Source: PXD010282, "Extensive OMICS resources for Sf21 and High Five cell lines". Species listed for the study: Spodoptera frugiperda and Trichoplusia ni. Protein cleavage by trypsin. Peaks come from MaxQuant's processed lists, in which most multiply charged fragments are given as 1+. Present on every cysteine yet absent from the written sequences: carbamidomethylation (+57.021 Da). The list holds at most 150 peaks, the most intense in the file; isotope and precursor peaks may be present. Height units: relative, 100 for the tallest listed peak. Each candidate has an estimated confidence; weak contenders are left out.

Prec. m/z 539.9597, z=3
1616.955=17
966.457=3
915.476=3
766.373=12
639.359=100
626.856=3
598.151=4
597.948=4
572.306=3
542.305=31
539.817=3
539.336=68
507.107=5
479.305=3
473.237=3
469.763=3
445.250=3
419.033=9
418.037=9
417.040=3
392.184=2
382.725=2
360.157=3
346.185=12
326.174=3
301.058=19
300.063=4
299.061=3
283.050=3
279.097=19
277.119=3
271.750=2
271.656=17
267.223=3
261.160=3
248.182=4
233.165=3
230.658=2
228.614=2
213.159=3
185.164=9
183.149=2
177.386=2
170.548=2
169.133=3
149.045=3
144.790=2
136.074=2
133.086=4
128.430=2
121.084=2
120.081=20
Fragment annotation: 120.081 -> imm(F) | 121.084 -> imm(F) iso1 | 185.164 -> a2 | 213.159 -> b2 | 233.165 -> int(FL-28) | 261.160 -> int(FL) | 271.656 -> y6^2 | 277.119 -> int(FE) | 346.185 -> y4 | 445.250 -> y5 | 542.305 -> y6 | 572.306 -> b5-18 | 639.359 -> y7 | 915.476 -> y9
Leading candidate: VLETFLFEPPVGGGR (probable, 90%)
Modified residues: none; Molecular formula: C76H116N18O21; Theoretical neutral mass: 1616.8562 Da; Explained intensity: 47%; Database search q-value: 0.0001; Residues the ladder does not order: V1-L2, E3-L6, F7-E8, G12-R15